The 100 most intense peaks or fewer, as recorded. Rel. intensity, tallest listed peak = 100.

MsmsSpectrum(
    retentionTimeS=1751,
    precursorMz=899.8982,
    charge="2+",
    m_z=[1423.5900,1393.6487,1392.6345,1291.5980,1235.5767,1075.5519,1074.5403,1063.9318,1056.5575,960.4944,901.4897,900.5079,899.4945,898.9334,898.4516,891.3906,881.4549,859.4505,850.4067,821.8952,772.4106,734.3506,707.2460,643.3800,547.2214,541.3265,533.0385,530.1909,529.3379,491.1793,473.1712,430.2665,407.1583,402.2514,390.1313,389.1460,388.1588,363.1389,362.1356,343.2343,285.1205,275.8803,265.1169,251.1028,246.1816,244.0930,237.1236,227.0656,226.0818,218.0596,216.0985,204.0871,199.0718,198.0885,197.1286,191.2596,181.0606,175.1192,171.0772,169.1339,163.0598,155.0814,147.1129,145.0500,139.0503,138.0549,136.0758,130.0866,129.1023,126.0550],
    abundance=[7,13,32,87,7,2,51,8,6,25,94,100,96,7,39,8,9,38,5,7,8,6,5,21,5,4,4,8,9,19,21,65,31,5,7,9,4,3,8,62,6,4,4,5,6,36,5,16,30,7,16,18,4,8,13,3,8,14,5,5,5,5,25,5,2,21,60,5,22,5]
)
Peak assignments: y1-H2O at 129.10, y1-NH3 at 130.09, imm Y at 136.08, y1 at 147.11, internal PV-CO at 169.13, internal PV at 197.13, a2 at 216.10, internal GC(cam) at 218.06, b2-H2O at 226.08, b2-NH3 at 227.07, internal YT-CO at 237.12, b2 at 244.09, y2 at 246.18, internal YT at 265.12, y3 at 343.23, b3-H2O at 389.15, b3-NH3 at 390.13, b3 at 407.16, y4 at 430.27, b4-NH3 at 491.18, y5 at 529.34, b5-H2O at 547.22, y6 at 643.38, b6-H2O at 707.25, y7 at 772.41, y8 at 859.45, precursor-NH3++ at 891.39, y9 at 960.49, y10 at 1074.54, y10 isotope at 1075.55, y12 at 1291.60, y13 at 1392.63, y13 isotope at 1393.65
Best hit: QDYTGC(cam)NTSENVSPVK
Chance of being right: 99%
Other contenders: none in contention
Formula: C73H115N21O30S; Share of listed intensity explained: 57%; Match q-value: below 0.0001; Order taken from the database: Q1-D2, G5-C6

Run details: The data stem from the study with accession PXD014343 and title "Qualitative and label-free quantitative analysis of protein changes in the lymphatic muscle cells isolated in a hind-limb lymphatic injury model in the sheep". Organism of origin: Ovis aries. Recorded for this sample: material: primary lymphatic muscle cells (cultured); medium: DMEM high glucose with 10% fetal bovine serum; pooling: cells pooled from three sheep by leg of origin. The protease used was trypsin. The peptides were measured on Q Exactive.